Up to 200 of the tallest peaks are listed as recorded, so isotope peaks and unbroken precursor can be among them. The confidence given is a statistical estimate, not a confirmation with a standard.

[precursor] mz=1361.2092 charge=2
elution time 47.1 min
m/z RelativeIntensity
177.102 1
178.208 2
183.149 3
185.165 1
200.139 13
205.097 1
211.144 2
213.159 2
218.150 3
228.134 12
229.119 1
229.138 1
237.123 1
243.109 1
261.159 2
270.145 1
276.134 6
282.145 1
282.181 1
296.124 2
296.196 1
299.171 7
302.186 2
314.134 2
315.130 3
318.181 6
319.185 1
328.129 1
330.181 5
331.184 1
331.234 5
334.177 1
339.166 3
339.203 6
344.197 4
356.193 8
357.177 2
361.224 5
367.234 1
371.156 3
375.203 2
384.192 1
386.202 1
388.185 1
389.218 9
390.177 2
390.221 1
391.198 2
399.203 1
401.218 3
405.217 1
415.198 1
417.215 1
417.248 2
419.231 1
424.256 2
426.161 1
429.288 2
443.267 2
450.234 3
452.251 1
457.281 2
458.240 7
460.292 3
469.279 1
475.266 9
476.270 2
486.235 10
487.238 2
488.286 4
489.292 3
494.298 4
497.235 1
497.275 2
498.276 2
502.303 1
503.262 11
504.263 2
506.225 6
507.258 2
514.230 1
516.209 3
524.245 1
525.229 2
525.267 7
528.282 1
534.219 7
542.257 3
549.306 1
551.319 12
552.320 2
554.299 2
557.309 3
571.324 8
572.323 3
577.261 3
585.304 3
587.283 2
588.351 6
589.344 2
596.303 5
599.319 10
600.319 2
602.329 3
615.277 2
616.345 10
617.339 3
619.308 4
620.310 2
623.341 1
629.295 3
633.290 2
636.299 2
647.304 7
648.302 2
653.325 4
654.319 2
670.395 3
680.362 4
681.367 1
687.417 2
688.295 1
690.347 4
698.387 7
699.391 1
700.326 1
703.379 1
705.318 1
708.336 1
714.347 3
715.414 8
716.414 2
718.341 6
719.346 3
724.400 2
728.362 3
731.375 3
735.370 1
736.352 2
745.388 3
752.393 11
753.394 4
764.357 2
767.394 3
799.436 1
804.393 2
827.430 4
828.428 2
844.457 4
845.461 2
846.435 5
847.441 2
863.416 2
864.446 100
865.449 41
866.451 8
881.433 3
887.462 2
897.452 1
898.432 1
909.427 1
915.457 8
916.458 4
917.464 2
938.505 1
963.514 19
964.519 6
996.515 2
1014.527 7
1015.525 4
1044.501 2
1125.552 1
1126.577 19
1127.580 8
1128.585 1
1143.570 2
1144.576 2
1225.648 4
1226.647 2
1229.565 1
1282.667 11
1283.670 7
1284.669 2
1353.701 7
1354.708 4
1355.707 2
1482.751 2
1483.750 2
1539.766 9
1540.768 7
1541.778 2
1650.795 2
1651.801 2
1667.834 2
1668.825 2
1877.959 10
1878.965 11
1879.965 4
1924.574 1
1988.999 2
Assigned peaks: 218.150 [y2 +AK] | 331.234 [y3 +L] | 494.298 [y4 +Y] | 551.319 [y5 +G] | 680.362 [y6 +E] | 767.394 [y7 +S] | 864.446 [y8 +P] | 963.514 [y9 +V] | 1126.577 [y10 +Y] | 1225.648 [y11 +V] | 1282.667 [y12 +G] | 1353.701 [y13 +A] | 1482.751 [y14 +E] | 1539.766 [y15 +G] | 1667.834 [y16 +Q] | 1877.959 [y18 +PI] | 228.134 [b2 +NI] | 299.171 [b3 +A] | 356.193 [b4 +G] | 503.262 [b5 +F] | 616.345 [b6 +L] | 715.414 [b7 +V] | 844.457 [b8 +E] | 846.435 [y8-H2O] | 1650.795 [y16-NH3] | 1988.999 [y19-H2O] | 282.145 [b3-NH3] | 339.166 [b4-NH3] | 486.235 [b5-NH3] | 599.319 [b6-NH3] | 698.387 [b7-NH3] | 827.430 [b8-NH3] | 200.139 [a2] | 475.266 [a5] | 588.351 [a6] | 687.417 [a7] | 177.102 [int GF-CO] | 183.149 [int PI-CO] | 185.165 [int LV-CO] | 205.097 [int GF] | 211.144 [int PI] | 213.159 [int LV] | 229.119 [int VE] | 261.159 [int FL] | 276.134 [int AGF] | 296.124 [int PSE-H2O] | 314.134 [int PSE] | 315.130 [int QGE] | 318.181 [int GFL] | 334.177 [int GYL] | 339.203 [int PIQ] | 357.177 [int EAGV] | 371.156 [int PSEG] | 389.218 [int IAGF] | 391.198 [int AGVY] | 417.248 [int GFLV] | 419.231 [int GVYV] | 525.267 [int PIQGE] | 534.219 [int PSEGY] | 596.303 [int PIQGEA] | 647.304 [int PSEGYL] | 229.138 [b2 M+1] | 319.185 [int GFL M+1] | 390.221 [int IAGF M+1] | 476.270 [a5 M+1] | 487.238 [b5-NH3 M+1] | 504.263 [b5 M+1] | 552.320 [y5 M+1] | 600.319 [b6-NH3 M+1] | 648.302 [int PSEGYL M+1] | 681.367 [y6 M+1] | 699.391 [b7-NH3 M+1] | 716.414 [b7 M+1] | 828.428 [b8-NH3 M+1] | 845.461 [b8 M+1] | 847.441 [y8-H2O M+1] | 865.449 [y8 M+1] | 866.451 [y8 M+2] | 964.519 [y9 M+1] | 1127.580 [y10 M+1] | 1128.585 [y10 M+2] | 1226.647 [y11 M+1] | 1283.670 [y12 M+1] | 1284.669 [y12 M+2] | 1354.708 [y13 M+1] | 1355.707 [y13 M+2] | 1483.750 [y14 M+1] | 1540.768 [y15 M+1] | 1541.778 [y15 M+2] | 1651.801 [y16-NH3 M+1] | 1668.825 [y16 M+1] | 1878.965 [y18 M+1] | 1879.965 [y18 M+2]
Best hit: NIAGFLVEPIQGEAGVYVPSEGYLAK
Confidence: near certain, 99%
Elemental formula: C126H193N29O38
Monoisotopic mass: 2720.4061 Da
Bonds covered: 22 of 25
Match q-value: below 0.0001
From protein: ornithine aminotransferase (Fjoh_4657, A5FAX1)
Location: 196-221
Species: Flavobacterium johnsoniae
Order not fixed by the main ion series: N1-I2, P9-I10, A25-K26

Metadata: The biological source of the sample is Flavobacterium johnsoniae UW101. Digestion: trypsin. Instrument: Orbitrap Fusion Lumos.